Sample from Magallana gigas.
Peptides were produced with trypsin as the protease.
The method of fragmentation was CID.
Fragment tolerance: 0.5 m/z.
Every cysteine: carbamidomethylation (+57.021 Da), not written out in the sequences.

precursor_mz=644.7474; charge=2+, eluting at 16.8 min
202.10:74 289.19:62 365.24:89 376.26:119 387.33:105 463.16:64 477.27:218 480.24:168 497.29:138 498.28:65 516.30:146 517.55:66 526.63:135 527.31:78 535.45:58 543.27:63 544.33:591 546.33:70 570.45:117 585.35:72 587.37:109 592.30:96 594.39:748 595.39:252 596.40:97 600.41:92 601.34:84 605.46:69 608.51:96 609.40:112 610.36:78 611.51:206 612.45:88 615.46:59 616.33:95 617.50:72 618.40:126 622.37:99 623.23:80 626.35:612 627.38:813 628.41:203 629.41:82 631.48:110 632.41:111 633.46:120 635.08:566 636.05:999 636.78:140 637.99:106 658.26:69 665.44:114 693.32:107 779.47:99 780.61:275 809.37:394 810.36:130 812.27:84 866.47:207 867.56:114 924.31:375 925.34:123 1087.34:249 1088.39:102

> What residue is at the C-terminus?
Arginine, written R.

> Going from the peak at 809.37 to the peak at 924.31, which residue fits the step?
A residue mass of 115.03, that of aspartate (D), matches the observed gap of 114.94.

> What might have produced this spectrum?
SNYDCGDTSGGR (prob. 99%)

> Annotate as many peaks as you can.
202.10 [b2]; 289.19 [y3]; 365.24 [b3]; 376.26 [y4]; 463.16 [b4-NH3]; 477.27 [y5]; 480.24 [b4]; 535.45 [y10-H2O²⁺]; 544.33 [y10²⁺]; 592.30 [y6]; 636.05 [precursor-H2O²⁺]; 809.37 [y8]; 810.36 [y8+i]; 812.27 [b7]; 924.31 [y9]; 925.34 [y9+i]; 1087.34 [y10]; 1088.39 [y10+i]

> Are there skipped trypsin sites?
None.

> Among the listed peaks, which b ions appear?
b2, b3, b4 and b7.

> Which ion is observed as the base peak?
The ion precursor-H2O²⁺ gives the peak at m/z 636.05; it corresponds to the whole peptide after loss of water.

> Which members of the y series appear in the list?
y3, y4, y5, y6, y8, y9 and y10.